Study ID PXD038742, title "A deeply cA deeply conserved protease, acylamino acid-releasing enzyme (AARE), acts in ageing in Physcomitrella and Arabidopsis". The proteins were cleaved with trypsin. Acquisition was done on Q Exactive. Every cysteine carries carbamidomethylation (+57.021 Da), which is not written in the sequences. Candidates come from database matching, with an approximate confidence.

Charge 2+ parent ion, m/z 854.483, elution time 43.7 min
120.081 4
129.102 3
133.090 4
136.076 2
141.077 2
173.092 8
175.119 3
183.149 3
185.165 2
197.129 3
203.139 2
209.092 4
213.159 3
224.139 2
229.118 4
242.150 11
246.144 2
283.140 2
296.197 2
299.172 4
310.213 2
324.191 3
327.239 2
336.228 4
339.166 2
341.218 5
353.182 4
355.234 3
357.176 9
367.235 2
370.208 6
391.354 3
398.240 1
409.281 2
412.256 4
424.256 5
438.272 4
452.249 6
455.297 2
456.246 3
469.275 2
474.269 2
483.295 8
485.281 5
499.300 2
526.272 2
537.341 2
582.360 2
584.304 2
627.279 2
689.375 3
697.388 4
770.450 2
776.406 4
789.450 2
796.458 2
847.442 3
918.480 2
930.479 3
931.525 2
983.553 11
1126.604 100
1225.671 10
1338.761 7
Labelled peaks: y1 at 175.119, int. LV-CO at 185.165, int. VP at 197.129, int. LV at 213.159, b3-H2O at 224.139, b3 at 242.150, int. VPV at 296.197, int. GLQ at 299.172, int. LVP at 310.213, int. QLV at 341.218, b4-NH3 at 353.182, int. LQL at 355.234, b4 at 370.208, int. LVPV at 409.281, int. GLQL at 412.256, int. QLVP at 438.272, a5 at 455.297, b5 at 483.295, y5 at 499.300, b6 at 582.360, y8 at 770.450, y9 at 930.479, y11 at 1126.604, y12 at 1225.671, y13 at 1338.761
Top hit: AGLQLVPVCLTGPGLGR
Assignment confidence: confident, 99%
Matched intensity: 61%; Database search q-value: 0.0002; Residues whose order the peaks leave open: A1-L3, P7-V8, L10-G12, P13-G16